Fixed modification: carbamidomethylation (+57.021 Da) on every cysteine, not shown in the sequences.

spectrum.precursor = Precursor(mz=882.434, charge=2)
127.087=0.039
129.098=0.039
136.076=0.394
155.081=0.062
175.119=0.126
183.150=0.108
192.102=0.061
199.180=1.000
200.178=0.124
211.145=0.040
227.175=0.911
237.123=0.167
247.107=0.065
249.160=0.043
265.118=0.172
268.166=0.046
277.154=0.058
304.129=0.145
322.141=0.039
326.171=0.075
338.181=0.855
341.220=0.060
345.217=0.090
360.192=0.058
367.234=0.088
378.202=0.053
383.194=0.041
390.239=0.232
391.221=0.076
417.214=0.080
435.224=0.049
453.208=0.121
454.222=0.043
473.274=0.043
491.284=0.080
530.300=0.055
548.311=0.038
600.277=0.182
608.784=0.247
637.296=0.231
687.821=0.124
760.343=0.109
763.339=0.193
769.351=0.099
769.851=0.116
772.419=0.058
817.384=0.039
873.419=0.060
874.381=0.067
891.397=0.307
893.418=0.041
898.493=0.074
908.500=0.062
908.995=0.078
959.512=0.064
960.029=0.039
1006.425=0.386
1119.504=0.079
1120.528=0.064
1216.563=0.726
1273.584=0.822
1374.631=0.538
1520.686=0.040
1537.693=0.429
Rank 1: IIYTGPIDQYFDYR
Match confidence: very high, 99%
Chemical formula: C84H118N18O24
Monoisotopic mass: 1762.8566 Da
Explained intensity: 88%
Bonds covered: 12 of 13
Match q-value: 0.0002
Taxon: Escherichia coli
Precursor neutral mass: 1762.853 Da
Order not fixed by the main ion series: none
Labelled peaks: {"127.087": "internal GP-CO", "136.076": "immonium Y", "155.081": "internal GP", "175.119": "y1", "183.150": "internal PI-CO", "199.180": "a2", "211.145": "internal PI", "227.175": "b2", "237.123": "internal YT-CO", "247.107": "internal YT-H2O", "249.160": "internal IY-CO", "265.118": "internal YT", "268.166": "internal GPI", "277.154": "internal IY", "304.129": "internal YTG-H2O", "322.141": "internal YTG", "326.171": "internal PID", "338.181": "y2", "360.192": "internal IYT-H2O", "378.202": "internal IYT", "383.194": "internal GPID", "390.239": "b3", "435.224": "internal IYTG", "453.208": "y3", "473.274": "b4-H2O", "491.284": "b4", "530.300": "b5-H2O", "548.311": "b5", "600.277": "y4", "608.784": "y9(2+)", "637.296": "y10(2+)", "687.821": "y11(2+)", "760.343": "y12-H2O(2+)", "763.339": "y5", "769.351": "y12(2+)", "769.851": "y12(2+)+i", "817.384": "y13-NH3(2+)", "891.397": "y6", "1006.425": "y7", "1119.504": "y8", "1216.563": "y9", "1273.584": "y10", "1374.631": "y11", "1537.693": "y12"}

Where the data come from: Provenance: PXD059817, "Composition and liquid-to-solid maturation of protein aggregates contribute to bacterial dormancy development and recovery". This sample is of Escherichia coli origin. Sample details: material: cells; extract: insoluble protein aggregates (detergent-washed pellet). enzyme=trypsin. Which instrument? Q Exactive HF.